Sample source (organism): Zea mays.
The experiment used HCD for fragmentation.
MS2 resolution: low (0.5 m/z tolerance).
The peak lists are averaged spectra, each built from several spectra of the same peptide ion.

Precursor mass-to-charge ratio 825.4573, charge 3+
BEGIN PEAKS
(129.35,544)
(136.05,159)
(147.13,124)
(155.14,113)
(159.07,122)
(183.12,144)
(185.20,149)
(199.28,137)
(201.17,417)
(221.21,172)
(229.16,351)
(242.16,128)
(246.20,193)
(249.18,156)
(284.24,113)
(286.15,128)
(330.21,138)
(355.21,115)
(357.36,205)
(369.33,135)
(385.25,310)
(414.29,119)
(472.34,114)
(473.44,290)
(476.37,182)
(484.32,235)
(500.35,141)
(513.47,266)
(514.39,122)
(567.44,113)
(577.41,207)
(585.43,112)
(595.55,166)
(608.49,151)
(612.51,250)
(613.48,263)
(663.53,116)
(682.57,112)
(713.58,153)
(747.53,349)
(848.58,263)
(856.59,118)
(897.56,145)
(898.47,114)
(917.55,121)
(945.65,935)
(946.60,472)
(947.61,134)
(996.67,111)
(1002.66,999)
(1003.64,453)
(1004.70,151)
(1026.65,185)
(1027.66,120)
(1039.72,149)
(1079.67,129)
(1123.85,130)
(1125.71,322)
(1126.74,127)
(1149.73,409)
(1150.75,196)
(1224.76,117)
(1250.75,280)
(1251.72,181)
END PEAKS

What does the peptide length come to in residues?
Residue count: 24.

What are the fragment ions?
y1 = 147.13, y2 = 246.20, y4 = 476.37, y5 = 577.41, y7 = 747.53, y8 = 848.58, y9 = 945.65, y9^2+ = 473.44, y10 = 1002.66, y11 = 1149.73, y12 = 1250.75, y22^2+ = 1123.85, b2 = 229.16, b3 = 330.21, b5 = 500.35, b6 = 613.48, b10 = 1026.65, b11 = 1125.71, b12 = 1224.76, b13^2+ = 663.53, b4-H2O = 369.33, a2 = 201.17, a5 = 472.34, a6 = 585.43, a7 = 713.58, y9 13C = 946.60, y10 13C = 1003.64, b10 13C = 1027.66, b11 13C = 1126.74, y11 13C = 1150.75, y12 13C = 1251.72

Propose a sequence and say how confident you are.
{"VETGLLKPGMVVTFGPTGLTTEVK": "99%"}

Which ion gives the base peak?
The annotation at m/z 1002.66 is y10, which stands for the last 10 residues (GPTGLTTEVK), charge 1+.

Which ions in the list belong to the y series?
y1, y2, y4, y5, y7, y8, y9, y10, y11, y12 and y22.

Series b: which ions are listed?
b2, b3, b5, b6, b10, b11, b12 and b13.